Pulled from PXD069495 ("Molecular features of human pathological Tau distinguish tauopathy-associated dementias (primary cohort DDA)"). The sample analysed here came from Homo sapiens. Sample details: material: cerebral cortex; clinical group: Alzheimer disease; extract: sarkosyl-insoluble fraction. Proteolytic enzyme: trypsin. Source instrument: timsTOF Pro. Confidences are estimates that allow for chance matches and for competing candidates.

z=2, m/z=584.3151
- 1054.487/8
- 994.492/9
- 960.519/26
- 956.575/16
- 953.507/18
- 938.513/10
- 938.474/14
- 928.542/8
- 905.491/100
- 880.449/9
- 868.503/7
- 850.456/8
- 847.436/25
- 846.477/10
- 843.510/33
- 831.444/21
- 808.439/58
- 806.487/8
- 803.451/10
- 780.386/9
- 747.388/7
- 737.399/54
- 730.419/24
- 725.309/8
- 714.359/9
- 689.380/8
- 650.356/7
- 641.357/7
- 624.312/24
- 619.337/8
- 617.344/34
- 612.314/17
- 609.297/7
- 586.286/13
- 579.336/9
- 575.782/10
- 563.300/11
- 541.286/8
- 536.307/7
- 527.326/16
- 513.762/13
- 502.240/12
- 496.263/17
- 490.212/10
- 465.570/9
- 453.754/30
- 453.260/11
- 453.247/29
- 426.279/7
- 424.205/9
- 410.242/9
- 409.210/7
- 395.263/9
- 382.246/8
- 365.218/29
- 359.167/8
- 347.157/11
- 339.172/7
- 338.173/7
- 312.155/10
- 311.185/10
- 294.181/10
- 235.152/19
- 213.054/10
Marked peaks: 294.181 y2 +FK, 365.218 y3 +A, 496.263 y4 +M, 624.312 y5 +Q, 737.399 y6 +L, 808.439 y7 +A, 905.491 y8 +P, 453.247 y8 2+, 410.242 internal PALQ, 612.314 internal PALQMA
Peptide: YVPALQMAFK
Assignment confidence: almost certain, 99%
Molecular formula: C56H86N12O13S
Error: -0.1 ppm
Cleavages seen: 7 of 9
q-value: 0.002
Neutral mass: 1166.616 Da
Termini: one end was not made by the enzyme
Order not fixed by the main ion series: Y1-V2, F9-K10